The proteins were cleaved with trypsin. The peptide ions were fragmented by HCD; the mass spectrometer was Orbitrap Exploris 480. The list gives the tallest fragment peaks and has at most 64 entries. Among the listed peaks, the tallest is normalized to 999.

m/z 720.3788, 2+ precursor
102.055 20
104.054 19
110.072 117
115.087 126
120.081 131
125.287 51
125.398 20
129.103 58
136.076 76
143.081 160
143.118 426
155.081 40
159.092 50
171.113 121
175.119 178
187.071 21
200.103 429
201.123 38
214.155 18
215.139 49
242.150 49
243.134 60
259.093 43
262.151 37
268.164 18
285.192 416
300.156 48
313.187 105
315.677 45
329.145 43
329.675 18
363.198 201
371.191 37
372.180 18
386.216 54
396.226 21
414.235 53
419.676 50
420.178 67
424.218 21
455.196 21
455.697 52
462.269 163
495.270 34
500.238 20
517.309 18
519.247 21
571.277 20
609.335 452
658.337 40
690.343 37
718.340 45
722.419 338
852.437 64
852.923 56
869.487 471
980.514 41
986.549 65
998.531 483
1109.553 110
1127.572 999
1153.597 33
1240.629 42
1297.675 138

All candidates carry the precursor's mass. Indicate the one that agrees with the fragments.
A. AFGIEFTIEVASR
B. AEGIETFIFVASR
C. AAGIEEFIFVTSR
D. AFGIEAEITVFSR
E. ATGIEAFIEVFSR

It's C: AAGIEEFIFVTSR.

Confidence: confident
Ions assigned: 102.055 immonium E | 115.087 a2+ | 120.081 immonium F | 143.081 b2+ | 143.118 int(GI-CO) | 171.113 int(GI) | 175.119 y1+ | 200.103 b3+ | 201.123 int(VT) | 215.139 int(IE-CO) | 242.150 int(AGI) | 243.134 int(IE) | 259.093 int(EE) | 262.151 y2+ | 285.192 a4+ | 300.156 int(GIE) | 313.187 b4+ | 363.198 y3+ | 371.191 int(AGIE) | 424.218 b5-H2O+ | 462.269 y4+ | 519.247 int(IEEF) | 571.277 b6+ | 609.335 y5+ | 690.343 a7+ | 718.340 b7+ | 722.419 y6+ | 869.487 y7+ | 980.514 y8-H2O+ | 998.531 y8+ | 1109.553 y9-H2O+ | 1127.572 y9+ | 1297.675 y11+